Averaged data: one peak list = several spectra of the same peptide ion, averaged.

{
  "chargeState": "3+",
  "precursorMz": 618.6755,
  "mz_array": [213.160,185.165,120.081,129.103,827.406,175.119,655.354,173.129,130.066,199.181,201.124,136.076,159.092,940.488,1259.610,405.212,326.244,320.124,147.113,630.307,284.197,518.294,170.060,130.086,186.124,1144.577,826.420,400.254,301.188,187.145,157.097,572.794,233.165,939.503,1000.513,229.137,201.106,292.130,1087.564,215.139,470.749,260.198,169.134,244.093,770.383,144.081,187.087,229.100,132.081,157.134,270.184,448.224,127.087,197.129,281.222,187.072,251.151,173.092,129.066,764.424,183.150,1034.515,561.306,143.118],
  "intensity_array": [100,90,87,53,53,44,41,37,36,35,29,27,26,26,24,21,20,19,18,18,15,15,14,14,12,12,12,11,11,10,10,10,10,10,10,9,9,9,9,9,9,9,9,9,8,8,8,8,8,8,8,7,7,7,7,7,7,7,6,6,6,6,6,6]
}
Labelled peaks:
120.081	F immonium
129.103	GV-CO internal
157.097	GV internal
175.119	y1
185.165	a2
187.145	LT-CO internal
197.129	LT-H2O internal
213.160	b2
215.139	LT internal
251.151	HL internal
270.184	LGV internal
284.197	ILG internal
320.124	N(deam)GF internal
326.244	b3
405.212	y3
470.749	y8++
518.294	y4
572.794	y10++
630.307	y11++
655.354	y5
770.383	y6
827.406	y7
940.488	y8
1087.564	y9
1144.577	y10
1259.610	y11
Best match: VLILGVN(deam)GFIGN(deam)HLTER
Match confidence: high, 99%
Mods: deamidation on N7 and deamidation on N12 | Matched intensity: 60% | Cleavages seen: 12 of 16 | Source protein: Bifunctional polymyxin resistance protein ArnA (arnA, P77398) | Protein positions: 318-334

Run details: The biological source of the sample is Escherichia coli. Precursor fragmentation: HCD.